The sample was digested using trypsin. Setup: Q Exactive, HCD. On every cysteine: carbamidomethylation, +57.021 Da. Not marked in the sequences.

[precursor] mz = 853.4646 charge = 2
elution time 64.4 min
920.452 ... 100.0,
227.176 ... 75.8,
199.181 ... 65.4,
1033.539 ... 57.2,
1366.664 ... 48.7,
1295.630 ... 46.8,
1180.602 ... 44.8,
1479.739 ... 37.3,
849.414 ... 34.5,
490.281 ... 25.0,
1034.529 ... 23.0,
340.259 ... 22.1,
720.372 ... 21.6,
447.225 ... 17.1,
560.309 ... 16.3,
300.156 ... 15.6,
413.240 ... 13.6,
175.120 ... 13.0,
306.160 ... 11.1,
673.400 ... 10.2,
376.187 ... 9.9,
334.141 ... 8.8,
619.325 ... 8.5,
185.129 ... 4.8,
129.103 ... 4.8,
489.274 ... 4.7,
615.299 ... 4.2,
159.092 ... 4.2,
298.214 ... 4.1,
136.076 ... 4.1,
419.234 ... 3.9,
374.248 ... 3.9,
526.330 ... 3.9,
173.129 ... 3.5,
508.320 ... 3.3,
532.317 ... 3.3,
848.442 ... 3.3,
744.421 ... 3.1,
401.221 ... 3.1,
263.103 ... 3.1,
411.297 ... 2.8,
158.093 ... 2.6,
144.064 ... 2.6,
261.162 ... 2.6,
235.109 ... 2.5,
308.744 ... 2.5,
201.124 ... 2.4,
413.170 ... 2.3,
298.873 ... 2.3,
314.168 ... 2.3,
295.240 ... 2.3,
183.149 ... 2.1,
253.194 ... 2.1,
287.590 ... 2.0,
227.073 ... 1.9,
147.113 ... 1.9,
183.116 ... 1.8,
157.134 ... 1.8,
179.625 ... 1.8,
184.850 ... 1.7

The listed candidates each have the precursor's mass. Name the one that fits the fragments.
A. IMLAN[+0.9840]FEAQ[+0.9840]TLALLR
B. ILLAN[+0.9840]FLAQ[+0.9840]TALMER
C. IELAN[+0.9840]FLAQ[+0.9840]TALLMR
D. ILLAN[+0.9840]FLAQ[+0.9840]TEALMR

D; ILLAN[+0.9840]FLAQ[+0.9840]TEALMR. Per candidate, the matched b and y ions number 1 for A, 15 for B, 2 for C and 17 for D.

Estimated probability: 99%
Marked peaks: y(1) +R at 175.120 | y(2) +M at 306.160 | y(4) +AL at 490.281 | y(5) +E at 619.325 | y(6) +T at 720.372 | y(7) +Q[+0.9840] at 849.414 | y(8) +A at 920.452 | y(9) +L at 1033.539 | y(10) +F at 1180.602 | y(11) +N[+0.9840] at 1295.630 | y(12) +A at 1366.664 | y(13) +L at 1479.739 | b(2) +IL at 227.176 | b(3) +L at 340.259 | b(4) +A at 411.297 | b(5) +N[+0.9840] at 526.330 | b(6) +F at 673.400 | y(1)-17 at 158.093 | a(2) at 199.181 | internal-LA-28 at 157.134 | internal-LA at 185.129 | internal-N[+0.9840]F-28 at 235.109 | internal-FL at 261.162 | internal-N[+0.9840]F at 263.103 | internal-LLA at 298.214 | internal-LAN[+0.9840] at 300.156 | internal-AN[+0.9840]F at 334.141 | internal-N[+0.9840]FL at 376.187 | internal-LLAN[+0.9840] at 413.240 | internal-LAN[+0.9840]F at 447.225